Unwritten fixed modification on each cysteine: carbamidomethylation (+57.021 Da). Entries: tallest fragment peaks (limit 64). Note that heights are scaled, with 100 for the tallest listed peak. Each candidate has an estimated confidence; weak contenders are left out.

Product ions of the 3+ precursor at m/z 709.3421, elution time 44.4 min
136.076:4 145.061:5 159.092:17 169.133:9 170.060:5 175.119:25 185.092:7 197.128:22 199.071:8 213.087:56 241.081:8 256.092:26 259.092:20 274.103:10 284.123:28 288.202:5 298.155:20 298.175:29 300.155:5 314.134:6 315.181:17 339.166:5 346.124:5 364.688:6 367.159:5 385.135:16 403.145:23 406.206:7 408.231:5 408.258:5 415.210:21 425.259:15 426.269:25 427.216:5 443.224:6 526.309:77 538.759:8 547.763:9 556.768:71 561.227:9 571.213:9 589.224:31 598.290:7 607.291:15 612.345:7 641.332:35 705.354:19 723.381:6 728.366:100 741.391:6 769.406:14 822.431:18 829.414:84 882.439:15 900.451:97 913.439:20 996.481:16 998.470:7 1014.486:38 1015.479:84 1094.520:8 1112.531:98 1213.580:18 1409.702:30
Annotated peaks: y1 175.119; y2 288.202; y3 425.259; y4 526.309; y5 641.332; y6 728.366; y6^2+ 364.688; y7 829.414; y7^2+ 415.210; y8 900.451; y9 1015.479; y10 1112.531; y10^2+ 556.768; y11 1213.580; y11^2+ 607.291; y13 1409.702; y13^2+ 705.354; y14^2+ 769.406; b2 145.061; b3 274.103; b4 403.145; b5 589.224; b8 913.439; b9 1014.486; y3-NH3 408.231; y7-H2O^2+ 406.206; y8-H2O 882.439; y11-H2O^2+ 598.290; b3-H2O 256.092; b4-H2O 385.135; b5-H2O 571.213; b9-H2O 996.481; b10-NH3 1094.520; b10-NH3^2+ 547.763; a5 561.227; internal PV-CO 169.133; internal PD-CO 185.092; internal PV 197.128; internal PD 213.087; internal EE-H2O 241.081; internal EE 259.092; internal PDA 284.123; internal PVT 298.175; internal TPD 314.134; internal WK 315.181; internal SEE 346.124; internal KPVT 426.269; immonium W 159.092
Best match: GSEEWKPVTPDATSDTHLR - 0.99
PTMs: none; Protein's organism: Mus musculus; Residues the ladder does not order: G1-S2, P7-V8

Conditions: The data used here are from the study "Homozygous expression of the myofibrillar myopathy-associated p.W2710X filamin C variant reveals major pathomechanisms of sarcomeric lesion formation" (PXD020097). Species of origin: Mus musculus. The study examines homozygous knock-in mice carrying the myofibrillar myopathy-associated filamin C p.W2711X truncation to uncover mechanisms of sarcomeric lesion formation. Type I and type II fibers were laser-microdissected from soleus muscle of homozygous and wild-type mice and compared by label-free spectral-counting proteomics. Recorded for this sample: material: soleus muscle fiber sarcoplasm, laser-microdissected; extract: tryptic digest. The proteins were cleaved with trypsin. Mass spectrometer: Q Exactive.